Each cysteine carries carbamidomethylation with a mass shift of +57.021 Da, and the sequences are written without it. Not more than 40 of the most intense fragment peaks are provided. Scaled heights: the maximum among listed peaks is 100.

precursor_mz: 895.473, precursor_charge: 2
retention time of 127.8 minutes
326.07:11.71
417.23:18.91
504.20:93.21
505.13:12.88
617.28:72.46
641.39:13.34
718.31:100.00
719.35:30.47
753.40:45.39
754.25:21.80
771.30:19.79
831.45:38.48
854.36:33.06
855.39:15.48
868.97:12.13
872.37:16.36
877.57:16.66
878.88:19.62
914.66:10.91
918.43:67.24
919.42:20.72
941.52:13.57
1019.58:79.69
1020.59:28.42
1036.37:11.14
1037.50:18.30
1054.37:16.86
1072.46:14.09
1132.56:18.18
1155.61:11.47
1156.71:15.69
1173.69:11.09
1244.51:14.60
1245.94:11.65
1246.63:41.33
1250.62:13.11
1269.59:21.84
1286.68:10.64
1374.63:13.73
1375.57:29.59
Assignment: ETLAENLTSLTLSNGAR, probability 0.99
Mods: none; Monoisotopic mass: 1788.9218 Da; Share of listed intensity explained: 78%; Bonds covered: 10 of 16; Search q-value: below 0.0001; Protein: Probable zinc protease PqqL (pqqL, P31828)
Matched peaks: 718.31 [y7], 504.20 [y5], 1019.58 [y10], 617.28 [y6], 918.43 [y9], 753.40 [b7-18], 1246.63 [y12], 831.45 [y8], 854.36 [b8-18], 719.35 [y7 isotope], 1375.57 [y13], 1020.59 [y10 isotope], 1269.59 [b12-17], 919.42 [y9 isotope], 771.30 [b7], 417.23 [y4], 1132.56 [y11], 872.37 [b8], 1072.46 [b10], 505.13 [y5 isotope], 326.07 [b3-18], 1155.61 [b11-18], 1173.69 [b11], 1286.68 [b12]

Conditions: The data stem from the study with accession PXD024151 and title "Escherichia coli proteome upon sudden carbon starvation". Sample species: Escherichia coli. The study compares the proteome of Escherichia coli in exponential growth in LB with cells that were suddenly shifted to carbon-free M9 salts for 4 hours. Each condition has two biological replicates, analysed label-free. Sample details: material: cells. Enzymatic digestion was performed using trypsin. The mass spectrometer used was LTQ Orbitrap Elite, with CID as the fragmentation method. Low-resolution MS/MS; allow 0.5 m/z on fragment masses.